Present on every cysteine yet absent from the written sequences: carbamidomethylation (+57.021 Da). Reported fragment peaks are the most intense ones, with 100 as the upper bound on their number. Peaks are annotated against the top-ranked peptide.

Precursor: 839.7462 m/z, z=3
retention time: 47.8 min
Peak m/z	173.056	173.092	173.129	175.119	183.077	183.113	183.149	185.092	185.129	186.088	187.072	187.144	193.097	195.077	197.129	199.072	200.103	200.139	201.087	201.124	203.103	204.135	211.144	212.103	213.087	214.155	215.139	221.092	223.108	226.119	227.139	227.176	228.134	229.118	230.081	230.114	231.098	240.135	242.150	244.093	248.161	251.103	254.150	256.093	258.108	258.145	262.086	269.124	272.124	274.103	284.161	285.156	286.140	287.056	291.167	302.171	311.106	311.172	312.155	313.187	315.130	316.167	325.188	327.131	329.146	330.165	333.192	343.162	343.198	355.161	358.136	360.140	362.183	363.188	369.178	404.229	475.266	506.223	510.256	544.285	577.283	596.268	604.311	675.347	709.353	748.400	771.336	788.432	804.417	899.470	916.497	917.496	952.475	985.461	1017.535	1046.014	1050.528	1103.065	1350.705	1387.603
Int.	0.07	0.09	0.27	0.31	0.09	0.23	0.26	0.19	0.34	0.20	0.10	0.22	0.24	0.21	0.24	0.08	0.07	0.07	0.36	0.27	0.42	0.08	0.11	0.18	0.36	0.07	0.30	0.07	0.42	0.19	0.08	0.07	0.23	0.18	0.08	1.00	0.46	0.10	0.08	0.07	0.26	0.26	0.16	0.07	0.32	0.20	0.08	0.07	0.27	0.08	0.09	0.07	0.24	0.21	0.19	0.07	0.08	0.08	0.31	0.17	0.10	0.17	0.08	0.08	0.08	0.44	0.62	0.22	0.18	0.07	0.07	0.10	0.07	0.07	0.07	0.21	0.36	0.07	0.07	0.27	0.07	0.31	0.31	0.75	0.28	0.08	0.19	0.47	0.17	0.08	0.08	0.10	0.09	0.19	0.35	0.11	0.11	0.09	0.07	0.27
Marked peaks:
  333.192 y2
  404.229 y3
  475.266 y4
  604.311 y5
  675.347 y6
  788.432 y7
  916.497 y8
  1017.535 y9
  231.098 b2
  360.140 b3
  596.268 b5
  709.353 b6
  985.461 b8
  1387.603 b12
  316.167 y2-NH3
  899.470 y8-NH3
  952.475 y17-H2O^2+
  213.087 b2-H2O
  203.103 a2
  272.124 AEA internal
  286.140 DGI internal
  313.187 QIA internal
  325.188 ITQ-H2O internal
  343.162 AEAA internal
  343.198 ITQ internal
  917.496 y8 13C
First choice: TEEVHIEFTEDGITQIAEAAWK (almost certain)
Precursor mass error: +3.8 ppm | Cleavages seen: 14 of 21 | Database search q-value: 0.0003 | Protein: ATP-dependent protease ATPase subunit HslU (hslU, A0A1Y0P3C9) | Residues: 361-382 | Observed mass: 2516.217 Da | Residues the ladder does not order: T1-E2, V4-H5, E7-F8, T9-G12, W21-K22

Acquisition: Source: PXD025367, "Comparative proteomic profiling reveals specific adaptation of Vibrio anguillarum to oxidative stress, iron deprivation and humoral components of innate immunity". The sample is from Vibrio anguillarum. enzyme=trypsin. The mass spectrometer used was Q Exactive, with HCD as the fragmentation method.